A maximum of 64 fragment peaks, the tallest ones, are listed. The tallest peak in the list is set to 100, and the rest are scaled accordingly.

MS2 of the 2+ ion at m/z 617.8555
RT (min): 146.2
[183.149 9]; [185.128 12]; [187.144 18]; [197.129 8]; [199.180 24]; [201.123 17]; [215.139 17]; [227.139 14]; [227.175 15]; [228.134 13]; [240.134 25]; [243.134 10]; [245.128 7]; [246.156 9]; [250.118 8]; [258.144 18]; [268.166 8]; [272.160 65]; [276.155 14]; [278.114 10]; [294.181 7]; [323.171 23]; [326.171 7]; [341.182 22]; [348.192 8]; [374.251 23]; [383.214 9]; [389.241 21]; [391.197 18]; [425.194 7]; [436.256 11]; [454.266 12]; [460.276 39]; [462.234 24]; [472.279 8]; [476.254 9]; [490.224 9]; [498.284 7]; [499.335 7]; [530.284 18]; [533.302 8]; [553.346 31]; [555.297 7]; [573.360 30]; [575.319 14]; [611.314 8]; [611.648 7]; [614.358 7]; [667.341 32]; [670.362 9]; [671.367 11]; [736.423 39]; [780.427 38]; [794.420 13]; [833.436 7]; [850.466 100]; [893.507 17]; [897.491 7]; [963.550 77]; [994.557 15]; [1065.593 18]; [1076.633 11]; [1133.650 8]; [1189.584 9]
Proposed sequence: TGLLNYLALEK
ID confidence: 0.99
Alternatives: none close
Modifications: none
Monoisotopic mass: 1233.6969 Da
Precursor mass error: -0.4 ppm
Intensity explained: 42%
Bonds covered: 9 of 10
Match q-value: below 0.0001
Measured neutral mass: 1233.696 Da
Fragment matches:
- 258.144: y2-H2O
- 272.160: b3
- 276.155: y2
- 348.192: internal YLA
- 389.241: y3
- 391.197: internal LNY
- 460.276: y4
- 462.234: internal NYLA
- 573.360: y5
- 736.423: y6
- 833.436: y7-NH3
- 850.466: y7
- 963.550: y8
- 1076.633: y9
- 1133.650: y10

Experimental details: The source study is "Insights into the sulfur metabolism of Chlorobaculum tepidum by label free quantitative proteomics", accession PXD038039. Origin (species): Chlorobaculum tepidum TLS. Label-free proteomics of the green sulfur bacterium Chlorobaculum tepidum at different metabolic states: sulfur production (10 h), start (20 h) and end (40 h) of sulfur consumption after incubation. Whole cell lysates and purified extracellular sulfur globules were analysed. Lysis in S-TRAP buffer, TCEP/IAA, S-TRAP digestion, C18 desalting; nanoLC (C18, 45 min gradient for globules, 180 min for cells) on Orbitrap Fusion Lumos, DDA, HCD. Recorded for this sample: material: whole cell lysate; time: 20 hours post incubation. Peptides were generated by digestion with trypsin. These are HCD spectra.